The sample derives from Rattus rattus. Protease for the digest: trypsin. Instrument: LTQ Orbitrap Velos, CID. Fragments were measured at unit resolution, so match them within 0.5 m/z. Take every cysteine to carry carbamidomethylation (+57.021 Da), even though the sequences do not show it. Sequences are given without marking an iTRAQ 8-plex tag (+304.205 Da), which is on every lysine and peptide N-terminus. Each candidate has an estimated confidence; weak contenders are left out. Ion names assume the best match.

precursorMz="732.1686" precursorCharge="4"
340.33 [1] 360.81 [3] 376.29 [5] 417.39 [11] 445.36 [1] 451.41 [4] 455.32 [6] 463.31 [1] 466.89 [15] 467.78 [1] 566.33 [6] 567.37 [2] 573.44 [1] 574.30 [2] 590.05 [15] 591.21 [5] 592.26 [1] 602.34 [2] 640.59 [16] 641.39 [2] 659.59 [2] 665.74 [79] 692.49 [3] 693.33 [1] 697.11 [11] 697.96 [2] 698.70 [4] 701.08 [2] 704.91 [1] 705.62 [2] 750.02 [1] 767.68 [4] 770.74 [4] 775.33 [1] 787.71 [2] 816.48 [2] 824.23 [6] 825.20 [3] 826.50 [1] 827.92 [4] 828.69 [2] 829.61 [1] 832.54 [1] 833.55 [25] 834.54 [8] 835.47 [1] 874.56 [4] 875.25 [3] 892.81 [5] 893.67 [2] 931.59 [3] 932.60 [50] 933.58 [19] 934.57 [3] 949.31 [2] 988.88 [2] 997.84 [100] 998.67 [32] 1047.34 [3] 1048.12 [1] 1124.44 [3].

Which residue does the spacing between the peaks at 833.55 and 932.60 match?
The distance between the peaks is 99.05, which fits the residue mass of valine (V), 99.07.

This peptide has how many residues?
20 amino acid residues.

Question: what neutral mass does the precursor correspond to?
2924.645 Da, where the mass equals 4 times (m/z − 1.00728).

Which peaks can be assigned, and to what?
451.41 y1 | 566.33 y2 | 590.05 y7²⁺ | 640.59 y8²⁺ | 697.11 y9²⁺ | 770.74 y10²⁺ | 827.92 y11²⁺ | 892.81 y12²⁺ | 997.84 y14²⁺ | 665.74 y14³⁺ | 1047.34 y15²⁺ | 376.29 b1 | 833.55 b5 | 417.39 b5²⁺ | 932.60 b6 | 466.89 b6²⁺ | 767.68 b11²⁺ | 824.23 b12²⁺ | 874.56 b13²⁺ | 1124.44 b17²⁺ | 574.30 b3-NH3 | 567.37 y2 isotope | 834.54 b5 isotope | 933.58 b6 isotope

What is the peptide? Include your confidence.
  ASQELVPIEDFITPVRFLDK	secure

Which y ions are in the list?
y1, y2, y7, y8, y9, y10, y11, y12, y14 and y15.